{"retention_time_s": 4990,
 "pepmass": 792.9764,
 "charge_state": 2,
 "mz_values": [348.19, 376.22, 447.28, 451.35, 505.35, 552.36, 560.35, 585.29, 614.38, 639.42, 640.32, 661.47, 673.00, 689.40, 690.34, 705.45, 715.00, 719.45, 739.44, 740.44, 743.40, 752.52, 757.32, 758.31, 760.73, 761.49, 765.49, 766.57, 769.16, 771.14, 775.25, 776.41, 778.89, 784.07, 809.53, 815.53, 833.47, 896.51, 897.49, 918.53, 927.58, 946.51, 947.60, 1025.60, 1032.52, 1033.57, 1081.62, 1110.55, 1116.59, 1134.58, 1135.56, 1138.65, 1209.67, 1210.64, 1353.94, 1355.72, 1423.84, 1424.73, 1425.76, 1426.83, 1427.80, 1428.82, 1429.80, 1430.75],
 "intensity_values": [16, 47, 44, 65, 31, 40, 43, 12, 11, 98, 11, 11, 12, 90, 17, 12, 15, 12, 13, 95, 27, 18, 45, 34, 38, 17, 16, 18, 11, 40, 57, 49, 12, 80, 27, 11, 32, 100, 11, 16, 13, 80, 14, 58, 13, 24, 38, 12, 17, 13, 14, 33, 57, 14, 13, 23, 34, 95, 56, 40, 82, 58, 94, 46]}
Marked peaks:
* 896.51 = y6
* 639.42 = y3
* 689.40 = b4
* 784.07 = prec-H2O^2+
* 946.51 = b7
* 451.35 = y1
* 1025.60 = y7
* 1209.67 = y9
* 376.22 = b1
* 447.28 = b2
* 560.35 = b3
* 552.36 = y2
* 1138.65 = y8
* 833.47 = b6
* 809.53 = y5
* 1033.57 = b8
* 752.52 = y4
* 690.34 = b4 13C
* 1116.59 = b9-H2O
* 348.19 = a1
* 918.53 = a7
* 947.60 = b7 13C
* 1210.64 = y9 13C
* 1134.58 = b9
* 897.49 = y6 13C
* 815.53 = b6-H2O
* 661.47 = a4
* 640.32 = y3 13C
Sequences that fit: {"[TMTpro]-AALESGISTK[TMTpro]": "near certain, 99%"}
Mods: a TMTpro tag on the N-terminus and a TMTpro tag on K10
Elemental formula: C57[13C]14H123N13[15N]4O22
Monoisotopic mass: 1583.9380 Da
Share of listed intensity explained: 47%
Bonds covered: 9 of 9
Protein's organism: Homo sapiens
Precursor neutral mass: 1583.938 Da

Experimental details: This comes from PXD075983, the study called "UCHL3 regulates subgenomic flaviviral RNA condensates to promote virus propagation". Derived from Homo sapiens. The study asks which host proteins associate with Zika virus subgenomic flaviviral RNA (sfRNA) during infection. HEK293 cells expressing a BoxB-tagged sfRNA or a control RNA motif together with the BASU biotin ligase were infected with Zika virus or mock-infected, and biotinylated proteins were captured on streptavidin and quantified by isobaric-labelled LC-MS/MS. The sample: strain: HEK293; material: streptavidin pulldown of cell lysate; extract: biotinylated proteins (BASU proximity labelling, streptavidin enrichment); mixed conditions: ZIKV sfRNA-BoxB or control RNA motif, Zika virus or mock infection. Proteins were digested with trypsin. The measurements used Q Exactive HF as the mass spectrometer and CID for fragmentation. The fragment scans are low resolution (about ±0.5 m/z).